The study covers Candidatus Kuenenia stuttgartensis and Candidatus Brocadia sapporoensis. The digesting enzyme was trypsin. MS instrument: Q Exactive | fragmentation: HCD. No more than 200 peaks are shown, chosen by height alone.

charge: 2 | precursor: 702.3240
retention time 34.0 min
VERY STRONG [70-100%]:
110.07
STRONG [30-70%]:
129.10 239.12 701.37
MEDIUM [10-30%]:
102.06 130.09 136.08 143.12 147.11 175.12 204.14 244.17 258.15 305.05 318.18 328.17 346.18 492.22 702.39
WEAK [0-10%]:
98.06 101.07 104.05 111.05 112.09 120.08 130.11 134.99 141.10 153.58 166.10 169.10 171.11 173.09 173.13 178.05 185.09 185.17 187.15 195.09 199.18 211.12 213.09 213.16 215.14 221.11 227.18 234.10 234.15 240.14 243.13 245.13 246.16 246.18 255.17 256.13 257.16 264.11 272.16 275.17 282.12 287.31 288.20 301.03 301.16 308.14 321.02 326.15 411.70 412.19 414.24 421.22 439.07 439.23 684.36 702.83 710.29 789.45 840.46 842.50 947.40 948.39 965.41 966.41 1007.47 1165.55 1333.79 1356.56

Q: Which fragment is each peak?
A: imm(H) (110.07) | y1-H2O+ (129.10) | b2+ (239.12) | y1+ (147.11) | y1-NH3+ (130.09) | y4+ (492.22) | y2-NH3+ (258.15) | imm(Q) (101.07) | a2+ (211.12) | b4+ (439.23) | y8+ (965.41) | b4-H2O+ (421.22) | b2-H2O+ (221.11) | b3-H2O+ (308.14) | y5+ (710.29) | y2-H2O+ (257.16) | y2+ (275.17) | y8-H2O+ (947.40) | y1-H2O+ M+1 (130.11) | y8-NH3+ (948.39) | int(PSA) (256.13) | b3+ (326.15)

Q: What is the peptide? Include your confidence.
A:
* HTSLPSAW(+31.99)GC(+57.02)QK: probable, 90%

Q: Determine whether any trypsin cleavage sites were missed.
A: None present.

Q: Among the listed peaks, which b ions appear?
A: b2, b3 and b4.

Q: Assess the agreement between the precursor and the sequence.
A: Error in ppm: +2.5 (calculated m/z 702.3223).